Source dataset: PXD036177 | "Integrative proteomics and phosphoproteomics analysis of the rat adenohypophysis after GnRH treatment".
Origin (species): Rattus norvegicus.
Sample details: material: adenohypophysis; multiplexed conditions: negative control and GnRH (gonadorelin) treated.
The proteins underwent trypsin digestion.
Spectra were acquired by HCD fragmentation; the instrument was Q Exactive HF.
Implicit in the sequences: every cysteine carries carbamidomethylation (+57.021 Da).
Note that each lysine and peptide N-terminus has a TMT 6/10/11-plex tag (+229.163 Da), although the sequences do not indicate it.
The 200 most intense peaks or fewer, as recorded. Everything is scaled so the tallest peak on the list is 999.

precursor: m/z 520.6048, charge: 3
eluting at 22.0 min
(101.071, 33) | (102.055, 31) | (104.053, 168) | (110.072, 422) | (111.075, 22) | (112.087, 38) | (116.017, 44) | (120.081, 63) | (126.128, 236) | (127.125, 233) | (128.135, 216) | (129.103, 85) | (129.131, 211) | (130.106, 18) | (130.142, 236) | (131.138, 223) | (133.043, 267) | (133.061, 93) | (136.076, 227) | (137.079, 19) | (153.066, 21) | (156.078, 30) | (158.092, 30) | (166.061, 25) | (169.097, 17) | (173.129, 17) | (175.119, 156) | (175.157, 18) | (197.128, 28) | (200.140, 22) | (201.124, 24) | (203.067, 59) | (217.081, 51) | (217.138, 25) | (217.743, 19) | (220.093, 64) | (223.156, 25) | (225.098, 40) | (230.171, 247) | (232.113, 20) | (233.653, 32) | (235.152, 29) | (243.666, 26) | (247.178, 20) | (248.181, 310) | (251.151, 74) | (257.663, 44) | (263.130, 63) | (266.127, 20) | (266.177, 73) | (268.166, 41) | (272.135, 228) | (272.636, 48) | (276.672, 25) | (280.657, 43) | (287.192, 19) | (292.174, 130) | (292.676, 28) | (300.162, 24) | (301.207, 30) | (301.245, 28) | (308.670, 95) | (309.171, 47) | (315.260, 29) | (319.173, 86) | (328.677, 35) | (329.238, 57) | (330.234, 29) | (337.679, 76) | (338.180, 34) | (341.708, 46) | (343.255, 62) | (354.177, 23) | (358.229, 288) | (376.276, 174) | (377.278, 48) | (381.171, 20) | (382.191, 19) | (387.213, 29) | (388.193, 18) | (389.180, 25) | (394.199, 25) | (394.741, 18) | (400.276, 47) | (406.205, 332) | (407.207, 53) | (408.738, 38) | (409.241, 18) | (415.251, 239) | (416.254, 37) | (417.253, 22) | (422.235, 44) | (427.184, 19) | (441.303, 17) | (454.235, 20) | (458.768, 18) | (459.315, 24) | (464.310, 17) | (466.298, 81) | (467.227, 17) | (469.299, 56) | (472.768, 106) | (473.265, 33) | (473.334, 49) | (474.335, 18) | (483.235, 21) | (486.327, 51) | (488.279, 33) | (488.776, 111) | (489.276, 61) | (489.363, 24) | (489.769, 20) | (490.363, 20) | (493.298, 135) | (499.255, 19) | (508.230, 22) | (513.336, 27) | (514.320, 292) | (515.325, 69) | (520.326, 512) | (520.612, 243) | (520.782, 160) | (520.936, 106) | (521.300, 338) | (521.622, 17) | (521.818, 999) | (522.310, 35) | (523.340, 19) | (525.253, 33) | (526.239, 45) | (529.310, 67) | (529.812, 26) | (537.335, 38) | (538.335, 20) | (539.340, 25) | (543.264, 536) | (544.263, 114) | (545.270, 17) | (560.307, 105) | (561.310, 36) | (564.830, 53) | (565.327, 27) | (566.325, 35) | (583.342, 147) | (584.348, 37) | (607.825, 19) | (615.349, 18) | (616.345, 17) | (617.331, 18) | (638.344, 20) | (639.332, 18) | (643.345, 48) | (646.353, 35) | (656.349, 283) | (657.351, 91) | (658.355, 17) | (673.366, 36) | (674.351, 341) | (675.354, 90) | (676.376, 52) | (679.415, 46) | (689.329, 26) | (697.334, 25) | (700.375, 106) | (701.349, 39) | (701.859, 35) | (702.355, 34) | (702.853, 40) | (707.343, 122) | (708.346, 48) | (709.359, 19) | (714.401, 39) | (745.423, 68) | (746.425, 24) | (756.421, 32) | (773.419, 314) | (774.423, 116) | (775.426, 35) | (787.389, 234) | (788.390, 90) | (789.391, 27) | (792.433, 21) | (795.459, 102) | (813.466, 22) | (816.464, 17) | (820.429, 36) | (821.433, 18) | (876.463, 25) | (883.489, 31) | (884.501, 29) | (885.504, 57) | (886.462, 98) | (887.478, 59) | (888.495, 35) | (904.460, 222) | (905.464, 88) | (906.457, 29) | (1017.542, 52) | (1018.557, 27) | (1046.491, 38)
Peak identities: 175.12 y1+, 319.17 y3+, 406.21 y4+, 543.26 y5+, 272.14 y5++, 656.35 y6+, 328.68 y6++, 787.39 y7+, 394.20 y7++, 886.46 y8+, 1046.49 y9+, 287.19 b1+, 415.25 b2+, 514.32 b3+, 674.35 b4+, 773.42 b5+, 904.46 b6+, 1017.54 b7+, 158.09 y1-NH3+, 388.19 y4-H2O+, 389.18 y4-NH3+, 525.25 y5-H2O+, 526.24 y5-NH3+, 263.13 y5-H2O++, 638.34 y6-H2O+, 486.33 a3+, 646.35 a4+, 745.42 a5+, 876.46 a6+, 223.16 int IH-CO, 225.10 int HS, 251.15 int IH, 338.18 int IHS, 382.19 int MIH, 101.07 imm. Q, 104.05 imm. M, 110.07 imm. H, 112.09 imm. R-NH3, 133.04 imm. C(cam), 230.17 intact tag, 126.13 reporter, 127.13 reporter, 128.14 reporter, 129.13 reporter, 130.14 reporter, 131.14 reporter, 111.08 imm. H M+1, 272.64 y5++ M+1, 407.21 y4+ M+1, 416.25 b2+ M+1, 417.25 b2+ M+2, 515.33 b3+ M+1, 544.26 y5+ M+1, 545.27 y5+ M+2, 657.35 y6+ M+1, 658.36 y6+ M+2, 675.35 b4+ M+1, 746.43 a5+ M+1, 774.42 b5+ M+1, 775.43 b5+ M+2, 788.39 y7+ M+1, 789.39 y7+ M+2, 905.46 b6+ M+1
Suggested sequence: GQVCVMIHSGSR
How sure: 0.98
Other candidates: none close
Theoretical neutral mass: 1558.7911 Da | Bond coverage: 10 of 11 | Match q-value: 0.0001 | Organism: Rattus norvegicus | Neutral mass: 1558.793 Da